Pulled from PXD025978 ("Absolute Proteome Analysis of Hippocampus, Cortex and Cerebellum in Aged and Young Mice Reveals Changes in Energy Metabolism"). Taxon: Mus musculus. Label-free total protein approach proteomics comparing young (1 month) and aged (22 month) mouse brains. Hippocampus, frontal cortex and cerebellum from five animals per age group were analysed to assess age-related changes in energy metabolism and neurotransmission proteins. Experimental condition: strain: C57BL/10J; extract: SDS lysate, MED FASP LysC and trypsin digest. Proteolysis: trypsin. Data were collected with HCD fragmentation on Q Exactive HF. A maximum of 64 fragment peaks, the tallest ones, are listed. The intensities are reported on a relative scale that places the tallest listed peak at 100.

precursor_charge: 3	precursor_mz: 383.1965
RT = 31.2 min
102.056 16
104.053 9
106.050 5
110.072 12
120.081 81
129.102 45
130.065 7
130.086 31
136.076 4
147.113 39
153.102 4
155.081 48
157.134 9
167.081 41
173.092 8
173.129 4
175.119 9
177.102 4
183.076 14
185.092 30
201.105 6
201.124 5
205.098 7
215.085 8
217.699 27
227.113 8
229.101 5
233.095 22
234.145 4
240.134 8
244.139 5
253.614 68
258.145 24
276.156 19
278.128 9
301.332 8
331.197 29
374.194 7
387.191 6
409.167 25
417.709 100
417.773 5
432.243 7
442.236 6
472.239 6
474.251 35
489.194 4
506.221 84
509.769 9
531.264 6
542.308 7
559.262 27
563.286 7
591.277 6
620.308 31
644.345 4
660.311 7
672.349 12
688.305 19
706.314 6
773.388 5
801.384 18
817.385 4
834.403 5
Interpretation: EALSRWEEK, 99%
Modified residues: none
Precursor error: +0.6 ppm
Explained intensity: 35%
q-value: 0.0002
Protein match: Dynein axonemal light chain 1 (Dnal1, Q05A62)
Measured neutral mass: 1146.568 Da
Order not shown by the fragments: W6-E7
Peaks accounted for: y6^2 417.709; y1-H2O 129.102; y1 147.113; y7^2 474.251; y1-NH3 130.086; internal SRWE 559.262; y2-H2O 258.145; y2 276.156; a1 102.056; b2-H2O 183.076; y8^2 509.769; a2 173.092; y5^2 374.194; y3-H2O 387.191; y4 591.277; y6 834.403; y6-NH3 817.385
Another precursor seems to contribute: FGMTPSK, charge 2, m/z 384.19; its peaks: b2 205.098; y2 234.145; y3 331.197; y4 432.243; y5 563.286; y6 620.308